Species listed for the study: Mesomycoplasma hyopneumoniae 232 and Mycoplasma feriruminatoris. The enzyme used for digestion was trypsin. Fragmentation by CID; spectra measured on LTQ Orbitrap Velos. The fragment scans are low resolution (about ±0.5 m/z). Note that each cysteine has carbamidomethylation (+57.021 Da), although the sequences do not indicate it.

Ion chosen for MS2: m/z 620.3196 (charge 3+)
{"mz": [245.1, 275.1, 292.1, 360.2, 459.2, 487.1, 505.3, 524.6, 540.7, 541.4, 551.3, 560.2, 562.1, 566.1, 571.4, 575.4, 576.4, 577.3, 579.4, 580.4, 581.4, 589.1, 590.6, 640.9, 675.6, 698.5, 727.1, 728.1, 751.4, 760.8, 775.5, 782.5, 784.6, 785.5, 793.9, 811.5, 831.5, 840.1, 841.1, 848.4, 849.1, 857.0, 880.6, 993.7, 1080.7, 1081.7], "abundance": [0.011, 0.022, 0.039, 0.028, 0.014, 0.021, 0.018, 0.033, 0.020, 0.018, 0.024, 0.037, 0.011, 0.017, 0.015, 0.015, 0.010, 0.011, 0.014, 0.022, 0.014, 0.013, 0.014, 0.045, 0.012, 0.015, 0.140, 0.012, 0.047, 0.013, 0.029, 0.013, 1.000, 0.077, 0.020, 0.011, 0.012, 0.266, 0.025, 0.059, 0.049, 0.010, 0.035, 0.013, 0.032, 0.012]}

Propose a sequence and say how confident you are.
YQDGDTVSLESLYLKK
Match confidence: 99%
Other contenders: -

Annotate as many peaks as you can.
m/z 292.1: b2
m/z 551.3: y4
m/z 640.9: y11(2+)
m/z 727.1: y13(2+)
m/z 751.4: y6
m/z 775.5: y14-H2O(2+)
m/z 784.6: y14(2+)
m/z 880.6: y7
m/z 1080.7: y9
m/z 1081.7: y9 iso1

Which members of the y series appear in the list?
y4, y6, y7, y9, y11, y13 and y14.